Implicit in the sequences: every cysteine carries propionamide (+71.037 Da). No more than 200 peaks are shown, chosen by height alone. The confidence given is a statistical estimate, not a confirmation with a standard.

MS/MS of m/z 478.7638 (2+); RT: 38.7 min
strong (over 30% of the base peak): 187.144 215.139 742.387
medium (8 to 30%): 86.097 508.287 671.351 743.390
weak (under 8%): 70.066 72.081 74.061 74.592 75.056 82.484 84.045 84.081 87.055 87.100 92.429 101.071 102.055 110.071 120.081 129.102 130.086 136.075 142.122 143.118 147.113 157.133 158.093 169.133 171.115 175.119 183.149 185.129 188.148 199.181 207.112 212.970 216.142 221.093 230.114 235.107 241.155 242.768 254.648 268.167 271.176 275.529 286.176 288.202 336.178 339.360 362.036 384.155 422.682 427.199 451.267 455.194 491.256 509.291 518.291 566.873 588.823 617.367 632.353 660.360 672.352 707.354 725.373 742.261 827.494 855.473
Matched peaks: 175.12 y1 +R, 288.20 y2 +I, 451.27 y3 +Y, 508.29 y4 +G, 254.65 y4 2+, 671.35 y5 +Y, 336.18 y5 2+, 742.39 y6 +A, 855.47 y7 +L, 215.14 b2 +TL, 286.18 b3 +A, 158.09 y1-NH3, 271.18 y2-NH3, 491.26 y4-NH3, 268.17 b3-H2O, 74.06 a1, 187.14 a2, 157.13 internal-LA-CO, 185.13 internal-LA, 207.11 internal-AY-CO, 221.09 internal-YG, 235.11 internal-AY, 384.16 internal-YGY, 455.19 internal-AYGY, 86.10 immonium L/I, 136.08 immonium Y, 87.10 immonium L/I 13C, 188.15 a2 13C, 216.14 b2 13C, 509.29 y4 13C, 672.35 y5 13C, 743.39 y6 13C
Likeliest peptide: TLAYGYIR
Match confidence: 99%
Chemical formula: C45H69N11O12 | Calculated monoisotopic mass: 955.5127 Da | Precursor mass error: +0.3 ppm | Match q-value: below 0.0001 | Source protein: Sarcosine dehydrogenase (SARDH, E1BB28) | Protein positions: 865-872 | Neutral mass: 955.513 Da

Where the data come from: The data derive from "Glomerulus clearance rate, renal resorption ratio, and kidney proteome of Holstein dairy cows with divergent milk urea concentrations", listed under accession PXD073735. The origin of the sample is Bos taurus. Kidney cortex and medulla powder was lysed, separated by SDS-PAGE, and each lane cut into 10 slices for in-gel trypsin digestion. Peptides were run on EASY-nLC 1200 C18 nanoLC with a Q Exactive HF Orbitrap; slice data merged per animal. Experimental condition: strain: German Holstein; material: kidney cortex and medulla; medium: total mixed ration, 15% crude protein. Enzyme: trypsin. Instrument: Q Exactive HF.